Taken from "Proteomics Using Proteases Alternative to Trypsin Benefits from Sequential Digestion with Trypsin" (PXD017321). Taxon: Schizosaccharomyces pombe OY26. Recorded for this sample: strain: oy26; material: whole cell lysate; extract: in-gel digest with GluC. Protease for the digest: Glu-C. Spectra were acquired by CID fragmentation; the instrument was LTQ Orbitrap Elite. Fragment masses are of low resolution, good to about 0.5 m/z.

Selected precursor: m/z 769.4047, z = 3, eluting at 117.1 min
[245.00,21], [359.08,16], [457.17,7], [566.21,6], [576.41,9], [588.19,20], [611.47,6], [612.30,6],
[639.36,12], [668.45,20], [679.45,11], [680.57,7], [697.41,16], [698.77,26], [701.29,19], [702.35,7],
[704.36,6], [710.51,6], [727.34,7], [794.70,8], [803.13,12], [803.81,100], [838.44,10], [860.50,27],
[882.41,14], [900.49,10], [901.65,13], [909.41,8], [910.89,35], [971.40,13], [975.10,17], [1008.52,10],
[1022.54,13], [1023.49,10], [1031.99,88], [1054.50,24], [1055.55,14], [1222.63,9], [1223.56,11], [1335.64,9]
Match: TILQQIGQGDPALAQAITQNPE
P(correct): 0.90
Modifications: none
Error: +0.4 ppm
Share of listed intensity explained: 70%
Bonds covered: 12 of 21
Taxon: Schizosaccharomyces pombe
Matched peaks:
[245.00,21] "y2", [359.08,16] "y3", [457.17,7] "?", [566.21,6] "b5-H2O", [576.41,9] "b11++", [588.19,20] "y5", [611.47,6] "?", [612.30,6] "?",
[639.36,12] "?", [668.45,20] "b13++", [679.45,11] "?", [680.57,7] "?", [697.41,16] "b6", [698.77,26] "?", [701.29,19] "y6", [702.35,7] "y6 13C",
[704.36,6] "?", [710.51,6] "?", [727.34,7] "?", [794.70,8] "?", [803.13,12] "?", [803.81,100] "b16++", [838.44,10] "?", [860.50,27] "?",
[882.41,14] "b8", [900.49,10] "y8", [901.65,13] "b18-H2O++", [909.41,8] "?", [910.89,35] "b18++", [971.40,13] "y9", [975.10,17] "?", [1008.52,10] "?",
[1022.54,13] "b20-H2O++", [1023.49,10] "?", [1031.99,88] "b20++", [1054.50,24] "b10", [1055.55,14] "b10 13C", [1222.63,9] "b12", [1223.56,11] "?", [1335.64,9] "b13"